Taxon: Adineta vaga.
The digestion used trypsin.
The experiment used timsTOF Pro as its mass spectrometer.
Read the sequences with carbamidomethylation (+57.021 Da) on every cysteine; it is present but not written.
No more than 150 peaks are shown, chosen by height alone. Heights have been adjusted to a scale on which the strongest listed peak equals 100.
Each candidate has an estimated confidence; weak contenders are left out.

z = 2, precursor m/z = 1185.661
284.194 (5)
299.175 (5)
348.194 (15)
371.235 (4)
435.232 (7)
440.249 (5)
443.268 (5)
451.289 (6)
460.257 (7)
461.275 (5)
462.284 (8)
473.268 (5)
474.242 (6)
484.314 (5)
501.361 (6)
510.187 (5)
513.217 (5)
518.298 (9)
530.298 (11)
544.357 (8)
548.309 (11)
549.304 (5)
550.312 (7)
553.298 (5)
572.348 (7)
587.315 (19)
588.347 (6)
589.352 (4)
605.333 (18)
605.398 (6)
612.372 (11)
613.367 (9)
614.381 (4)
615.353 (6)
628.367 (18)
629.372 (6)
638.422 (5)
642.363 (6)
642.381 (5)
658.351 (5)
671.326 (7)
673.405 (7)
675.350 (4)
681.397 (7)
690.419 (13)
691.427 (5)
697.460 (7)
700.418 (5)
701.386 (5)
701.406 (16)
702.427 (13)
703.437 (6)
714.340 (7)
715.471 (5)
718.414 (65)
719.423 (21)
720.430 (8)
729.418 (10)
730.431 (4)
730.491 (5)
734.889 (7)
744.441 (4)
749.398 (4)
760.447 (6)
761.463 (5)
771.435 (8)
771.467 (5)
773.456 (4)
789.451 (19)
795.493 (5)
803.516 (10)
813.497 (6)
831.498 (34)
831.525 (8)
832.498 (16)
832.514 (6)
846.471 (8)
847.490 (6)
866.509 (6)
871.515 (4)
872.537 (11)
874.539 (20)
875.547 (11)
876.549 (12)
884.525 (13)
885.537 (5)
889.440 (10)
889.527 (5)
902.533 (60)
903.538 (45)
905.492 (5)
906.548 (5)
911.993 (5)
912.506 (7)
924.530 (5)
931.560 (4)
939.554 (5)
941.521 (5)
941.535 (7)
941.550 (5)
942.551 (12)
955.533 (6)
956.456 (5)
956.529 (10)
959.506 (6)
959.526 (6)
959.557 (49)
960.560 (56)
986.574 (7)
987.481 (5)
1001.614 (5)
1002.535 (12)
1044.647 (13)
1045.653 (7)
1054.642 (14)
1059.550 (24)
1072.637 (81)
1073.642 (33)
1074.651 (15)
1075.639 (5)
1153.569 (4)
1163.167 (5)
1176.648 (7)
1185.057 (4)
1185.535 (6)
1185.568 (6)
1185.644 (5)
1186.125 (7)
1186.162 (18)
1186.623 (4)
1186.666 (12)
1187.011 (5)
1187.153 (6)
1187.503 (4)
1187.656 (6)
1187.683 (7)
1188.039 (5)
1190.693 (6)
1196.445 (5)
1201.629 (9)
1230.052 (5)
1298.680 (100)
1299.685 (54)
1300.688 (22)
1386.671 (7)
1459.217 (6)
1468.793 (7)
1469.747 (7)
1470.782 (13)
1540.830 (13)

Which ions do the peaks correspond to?
- 348.194: b3
- 443.268: b4-H2O
- 461.275: b4
- 530.298: b5-H2O
- 548.309: b5
- 587.315: b6-H2O
- 605.333: b6
- 628.367: y6
- 629.372: y6 13C
- 690.419: a7
- 691.427: a7 13C
- 718.414: b7
- 719.423: b7 13C
- 720.430: b7 13C2
- 729.418: y7
- 734.889: y15(2+)
- 813.497: b8-H2O
- 831.498: b8
- 832.498: b8 13C
- 874.539: a9
- 875.547: a9 13C
- 876.549: a9 13C2
- 884.525: b9-H2O
- 889.440: y8
- 902.533: b9
- 903.538: b9 13C
- 911.993: y19(2+)
- 931.560: a10
- 941.550: b10-H2O
- 955.533: y20(2+)
- 959.557: b10
- 960.560: b10 13C
- 1002.535: y9
- 1044.647: a11
- 1045.653: a11 13C
- 1054.642: b11-H2O
- 1059.550: y10
- 1072.637: b11
- 1073.642: b11 13C
- 1074.651: b11 13C2
- 1176.648: precursor-H2O(2+)
- 1201.629: y12
- 1298.680: y13
- 1299.685: y13 13C
- 1300.688: y13 13C2
- 1468.793: y15

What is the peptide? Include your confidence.
SLFISGLLAGIPAAGLCTPADVVK
Probability correct: 99%
Could also be: none in contention